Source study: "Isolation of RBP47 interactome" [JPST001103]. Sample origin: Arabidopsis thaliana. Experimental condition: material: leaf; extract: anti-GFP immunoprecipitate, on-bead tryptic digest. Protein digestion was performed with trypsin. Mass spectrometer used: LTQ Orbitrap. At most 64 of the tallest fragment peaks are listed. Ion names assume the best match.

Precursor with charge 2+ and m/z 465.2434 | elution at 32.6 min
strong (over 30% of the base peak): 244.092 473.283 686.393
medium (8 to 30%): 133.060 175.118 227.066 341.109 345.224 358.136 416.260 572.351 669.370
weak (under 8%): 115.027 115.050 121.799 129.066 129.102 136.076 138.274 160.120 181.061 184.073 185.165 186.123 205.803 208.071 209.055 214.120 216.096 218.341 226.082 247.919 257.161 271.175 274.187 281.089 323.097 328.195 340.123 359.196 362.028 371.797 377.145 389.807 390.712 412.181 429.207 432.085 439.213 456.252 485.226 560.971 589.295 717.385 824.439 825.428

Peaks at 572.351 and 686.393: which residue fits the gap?
The observed gap, 114.042, agrees with the residue mass of asparagine (N), 114.043.

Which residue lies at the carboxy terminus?
Arginine, written R.

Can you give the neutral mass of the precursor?
928.472 Da, which is the difference m/z − 1.00728 multiplied by 2.

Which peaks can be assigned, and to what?
ion	m/z
y1+	175.118
y3+	345.224
y5+	572.351
y6+	686.393
b2+	244.092
b3+	358.136
y2-NH3+	271.175
y3-NH3+	328.195
y6-NH3+	669.370
b2-H2O+	226.082
b2-NH3+	227.066
b3-H2O+	340.123
b3-NH3+	341.109
a2+	216.096

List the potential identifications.
ENNNLGLR
Reliability: probable, 95%

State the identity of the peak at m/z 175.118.
You are looking at y1+ at m/z 175.118, which corresponds to the last residue (R), charge 1+.

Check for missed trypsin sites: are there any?
No missed cleavages.

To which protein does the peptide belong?
Guanine nucleotide exchange factor SPIKE 1 (SPK1, Q8SAB7), residues 2 to 9; number of other genes with the same peptide: 3.